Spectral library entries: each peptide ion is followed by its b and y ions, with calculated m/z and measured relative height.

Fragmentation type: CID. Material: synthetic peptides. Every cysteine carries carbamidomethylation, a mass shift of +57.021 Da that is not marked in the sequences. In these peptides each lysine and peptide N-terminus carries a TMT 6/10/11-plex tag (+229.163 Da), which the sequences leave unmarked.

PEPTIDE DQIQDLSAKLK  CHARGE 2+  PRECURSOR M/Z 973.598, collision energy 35
345.1971 13 b1
376.2757 30 y1
473.2557 17 b2
489.3598 10 y2
559.3891 38 y6(2+)
586.3398 14 b3
616.9026 4 y7(2+)
680.9318 6 y8(2+)
714.3984 18 b4
729.4219 10 b9(2+)
737.4739 7 y9(2+)
785.9639 21 b10(2+)
801.5032 73 y10(2+)
829.4253 100 b5
846.6177 18 y3
917.6548 22 y4
942.5094 19 b6
1004.6868 25 y5
1029.5414 16 b7
1100.5785 6 b8
1117.7709 84 y6
1232.7979 19 y7
1360.8564 28 y8
1457.8364 16 b9
1473.9404 9 y9
1570.9205 26 b10
1601.9990 10 y10

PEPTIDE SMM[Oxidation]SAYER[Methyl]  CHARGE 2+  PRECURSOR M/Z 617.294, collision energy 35
189.1346 28 y1
276.6425 3 y4(2+)
317.2022 10 b1
318.1772 10 y2
393.6762 6 y6(2+)
448.2427 13 b2
459.1964 6 y7(2+)
481.2405 5 y3
552.2776 6 y4
595.2781 85 b3
639.3097 32 y5
753.3473 25 b5
786.3451 17 y6
916.4106 42 b6
917.3856 29 y7
1045.4531 100 b7

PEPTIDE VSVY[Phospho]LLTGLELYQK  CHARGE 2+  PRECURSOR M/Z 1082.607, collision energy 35
329.2386 19 b1
376.2757 67 y1
416.2707 16 b2
504.3343 29 y2
515.3391 27 b3
540.3185 5 y7(2+)
590.8424 3 y8(2+)
667.3976 49 y3
758.3687 30 b4
780.4817 80 y4
825.4413 7 y11(2+)
871.4528 47 b5
874.9755 7 y12(2+)
909.5243 70 y5
918.4915 20 y13(2+)
984.5369 100 b6
1022.6083 53 y6
1085.5845 4 b7
1142.6060 22 b8
1180.6775 98 y8
1255.6901 43 b9
1293.7616 61 y9
1384.7327 38 b10
1406.8456 24 y10
1497.8168 25 b11
1649.8752 32 y11
1660.8800 20 b12
1748.9437 11 y12
1788.9386 27 b13
1835.9757 36 y13

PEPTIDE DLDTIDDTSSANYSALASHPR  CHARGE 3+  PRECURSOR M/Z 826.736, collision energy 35
248.6350 2 y4(2+)
272.1717 21 y2
340.6956 2 y6(2+)
345.1971 6 b1
376.2141 14 y7(2+)
409.2306 18 y3
419.7301 5 y8(2+)
458.2812 7 b2
496.2627 37 y4
501.2618 9 y9(2+)
558.2833 12 y10(2+)
567.2997 66 y5
573.3082 31 b3
593.8018 7 y11(2+)
637.3178 21 y12(2+)
674.3558 46 b4
680.3839 66 y6
731.3577 25 y14(2+)
751.4210 57 y7
787.4399 73 b5
788.8712 34 y15(2+)
838.4530 100 y8
846.3846 8 y16(2+)
902.4669 49 b6
953.4505 18 y18(2+)
1001.5163 49 y9
1010.9640 3 y19(2+)
1017.4938 67 b7
1067.5060 4 y20(2+)
1104.0187 21 b19(2+)
1115.5592 59 y10
1118.5415 35 b8
1152.5450 9 b20(2+)
1186.5963 22 y11
1205.5735 22 b9
1273.6284 16 y12
1292.6055 10 b10
1360.6604 7 y13
1363.6426 18 b11
1461.7081 2 y14
1477.6855 10 b12
1640.7489 4 b13
1727.7809 1 b14
1798.8180 1 b15

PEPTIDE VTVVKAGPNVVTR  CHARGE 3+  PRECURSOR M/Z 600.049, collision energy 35
175.1190 3 y1
188.1212 2 y3(2+)
276.1666 2 y2
329.2386 15 b1
343.2032 1 y6(2+)
371.7140 2 y7(2+)
375.2350 4 y3
430.2863 6 b2
474.3035 4 y4
493.3441 40 b5(2+)
528.8627 21 b6(2+)
529.3547 31 b3
557.3734 37 b7(2+)
585.8615 52 y9(2+)
588.3464 3 y5
605.8998 1 b8(2+)
628.4232 9 b4
635.3956 20 y10(2+)
662.9213 54 b9(2+)
685.3992 33 y6
712.4555 71 b10(2+)
735.4537 100 y12(2+)
742.4206 20 y7
761.9897 49 b11(2+)
812.5135 43 b12(2+)
813.4577 37 y8
1056.7181 1 b6
1113.7396 2 b7
1170.7156 1 y9

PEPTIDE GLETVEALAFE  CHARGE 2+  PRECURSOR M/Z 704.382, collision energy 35
295.1288 29 y2
366.1660 10 y3
479.2500 5 y4
550.2871 5 y5
630.3660 100 b4
679.3297 5 y6
729.4344 7 b5
858.4770 5 b6
929.5141 12 b7
1042.5981 26 b8
1113.6353 62 b9

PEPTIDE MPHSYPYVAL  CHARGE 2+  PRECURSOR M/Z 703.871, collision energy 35
361.2107 5 b1
423.2125 8 b5(2+)
458.2635 1 b2
465.2708 1 y4
471.7389 3 b6(2+)
553.2706 22 b7(2+)
562.3235 21 y5
595.3224 8 b3
602.8047 51 b8(2+)
638.3233 100 b9(2+)
682.3544 8 b4
725.3868 3 y6
845.4177 48 b5
942.4705 2 b6
1046.5305 2 y9
1105.5338 2 b7

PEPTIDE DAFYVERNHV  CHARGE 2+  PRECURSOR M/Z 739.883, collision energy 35
255.1452 3 y2
345.1971 62 b1
369.1881 3 y3
416.2343 15 b2
458.7354 3 y7(2+)
525.2892 21 y4
532.2696 5 y8(2+)
555.7927 20 b7(2+)
563.3027 18 b3
567.7881 5 y9(2+)
612.8141 33 b8(2+)
654.3318 10 y5
681.3436 100 b9(2+)
726.3660 26 b4
753.4002 10 y6
825.4344 21 b5
916.4636 21 y7
954.4770 33 b6
1063.5320 16 y8
1110.5781 8 b7
1134.5691 43 y9
1224.6211 7 b8

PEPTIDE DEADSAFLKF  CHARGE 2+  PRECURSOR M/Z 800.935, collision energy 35
345.1971 17 b1
471.2865 1 y6(2+)
474.2397 21 b2
523.3442 22 y2
545.2769 10 b3
636.4282 16 y3
660.3038 100 b4
718.3953 74 b9(2+)
747.3358 12 b5
783.4966 18 y4
818.3729 14 b6
854.5338 12 y5
941.5658 86 y6
965.4413 23 b7
1056.5928 14 y7
1078.5254 19 b8
1127.6299 19 y8
1256.6724 12 y9